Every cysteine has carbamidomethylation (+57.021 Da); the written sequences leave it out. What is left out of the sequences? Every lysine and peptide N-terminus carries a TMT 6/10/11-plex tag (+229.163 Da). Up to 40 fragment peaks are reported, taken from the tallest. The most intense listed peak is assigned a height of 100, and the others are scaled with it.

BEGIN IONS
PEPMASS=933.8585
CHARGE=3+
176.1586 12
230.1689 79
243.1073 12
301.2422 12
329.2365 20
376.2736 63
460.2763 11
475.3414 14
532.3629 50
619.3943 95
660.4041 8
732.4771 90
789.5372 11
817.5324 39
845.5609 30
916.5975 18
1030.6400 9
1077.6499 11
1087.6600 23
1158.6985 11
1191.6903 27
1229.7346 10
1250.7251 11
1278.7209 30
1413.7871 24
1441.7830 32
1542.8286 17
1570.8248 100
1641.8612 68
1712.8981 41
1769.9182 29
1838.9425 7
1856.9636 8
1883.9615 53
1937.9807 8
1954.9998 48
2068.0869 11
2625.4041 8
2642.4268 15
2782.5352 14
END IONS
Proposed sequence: VMKPYNSYEAAGNAILSGVK
Conf.: confident
Mods: only the fixed ones; Formula: C118[13C]12H210N27[15N]3O35S; Cleavages seen: 18 of 19; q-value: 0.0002; Protein: Tudor domain-containing protein (NEMVEDRAFT_v1g246510, A7SP53); Location: 3465-3484; Species: Nematostella vectensis; Order taken from the database: P4-Y5
Fragment annotation: [(230.1689, "tag ion"), (243.1073, "int(AGN)"), (301.2422, "a1"), (329.2365, "b1"), (376.2736, "y1"), (460.2763, "b2"), (475.3414, "y2"), (532.3629, "y3"), (619.3943, "y4"), (732.4771, "y5"), (789.5372, "a3"), (817.5324, "b3"), (845.5609, "y6"), (916.5975, "y7"), (1030.6400, "y8"), (1077.6499, "b5"), (1087.6600, "y9"), (1158.6985, "y10"), (1191.6903, "b6"), (1229.7346, "y11"), (1250.7251, "a7"), (1278.7209, "b7"), (1413.7871, "a8"), (1441.7830, "b8"), (1542.8286, "a9"), (1570.8248, "b9"), (1641.8612, "b10"), (1712.8981, "b11"), (1769.9182, "b12"), (1883.9615, "b13"), (1937.9807, "b14-NH3"), (1954.9998, "b14"), (2068.0869, "b15")]

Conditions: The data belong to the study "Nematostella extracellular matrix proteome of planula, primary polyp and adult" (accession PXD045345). The sample derives from Nematostella vectensis. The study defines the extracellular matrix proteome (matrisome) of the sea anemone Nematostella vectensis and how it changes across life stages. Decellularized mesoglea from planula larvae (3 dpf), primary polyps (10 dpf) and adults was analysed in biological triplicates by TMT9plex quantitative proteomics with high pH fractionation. The digest was prepared with trypsin. These spectra were measured on Q Exactive.